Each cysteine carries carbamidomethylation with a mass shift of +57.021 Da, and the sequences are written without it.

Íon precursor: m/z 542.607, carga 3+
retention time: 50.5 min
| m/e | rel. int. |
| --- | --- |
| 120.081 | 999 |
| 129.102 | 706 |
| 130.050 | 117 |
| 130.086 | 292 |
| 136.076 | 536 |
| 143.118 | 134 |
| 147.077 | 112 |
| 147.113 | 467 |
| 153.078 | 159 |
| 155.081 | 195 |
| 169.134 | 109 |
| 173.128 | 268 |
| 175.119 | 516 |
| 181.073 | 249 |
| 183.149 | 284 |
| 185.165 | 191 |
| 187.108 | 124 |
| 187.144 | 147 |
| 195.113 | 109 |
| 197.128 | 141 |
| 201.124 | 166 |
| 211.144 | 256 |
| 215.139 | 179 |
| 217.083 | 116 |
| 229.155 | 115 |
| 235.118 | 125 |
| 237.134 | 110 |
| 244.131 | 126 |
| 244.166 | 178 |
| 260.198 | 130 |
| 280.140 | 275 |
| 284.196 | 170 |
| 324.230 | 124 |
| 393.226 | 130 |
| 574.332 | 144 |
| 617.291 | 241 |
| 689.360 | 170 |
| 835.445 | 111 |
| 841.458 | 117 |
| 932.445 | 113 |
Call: [Carbamyl]-HVLPGFNEDEAAKR - very likely
Explained intensity: 31% | Cleavages seen: 7 of 13 | Residues the ladder does not order: P4-F6, N7-E8, E10-K13
Ions assigned:
175.119 y1
574.332 y5
689.360 y6
932.445 y8
181.073 b1
280.140 b2
393.226 b3
153.078 a1
120.081 imm F

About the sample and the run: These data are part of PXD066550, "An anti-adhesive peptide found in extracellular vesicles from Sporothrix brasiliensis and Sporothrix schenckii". This one is from Sporothrix sp. The proteins were cleaved with trypsin. Instrument = Orbitrap Exploris 480; fragmentation = HCD.